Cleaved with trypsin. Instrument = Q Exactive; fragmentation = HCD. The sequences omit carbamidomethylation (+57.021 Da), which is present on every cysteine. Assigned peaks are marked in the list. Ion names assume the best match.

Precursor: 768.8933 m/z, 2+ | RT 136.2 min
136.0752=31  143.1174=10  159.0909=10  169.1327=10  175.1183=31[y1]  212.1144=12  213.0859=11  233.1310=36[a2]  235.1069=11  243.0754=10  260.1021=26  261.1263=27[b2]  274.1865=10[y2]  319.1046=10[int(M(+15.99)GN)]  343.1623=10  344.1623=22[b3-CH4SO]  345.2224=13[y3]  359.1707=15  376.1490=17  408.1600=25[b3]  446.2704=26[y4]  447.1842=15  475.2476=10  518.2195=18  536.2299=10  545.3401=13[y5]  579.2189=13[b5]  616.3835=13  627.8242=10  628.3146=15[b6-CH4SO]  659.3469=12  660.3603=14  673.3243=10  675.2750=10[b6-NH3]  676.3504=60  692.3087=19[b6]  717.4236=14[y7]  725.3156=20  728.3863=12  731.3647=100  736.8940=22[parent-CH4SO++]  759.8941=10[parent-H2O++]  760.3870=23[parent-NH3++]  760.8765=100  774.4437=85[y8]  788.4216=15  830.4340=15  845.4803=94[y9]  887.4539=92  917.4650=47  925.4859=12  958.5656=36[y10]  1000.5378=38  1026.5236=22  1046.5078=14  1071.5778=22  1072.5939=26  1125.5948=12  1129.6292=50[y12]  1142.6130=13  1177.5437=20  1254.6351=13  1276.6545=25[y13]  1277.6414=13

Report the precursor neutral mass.
Computed: 1535.772 Da. Method: (m/z − 1.00728) × 2.

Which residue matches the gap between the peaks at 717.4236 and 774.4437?
For a gap of 57.0201, the match is glycine (G), with residue mass 57.0215.

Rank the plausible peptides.
M(+15.99)LM(+15.99)GNLAGTAVTAVR
Match confidence: secure, 99%
Other possibilities: nothing close

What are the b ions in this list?
b2, b3, b5 and b6.

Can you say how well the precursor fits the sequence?
With a calculated m/z of 768.8973, the error comes to -5.2 ppm.

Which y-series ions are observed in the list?
y1, y2, y3, y4, y5, y7, y8, y9, y10, y12 and y13.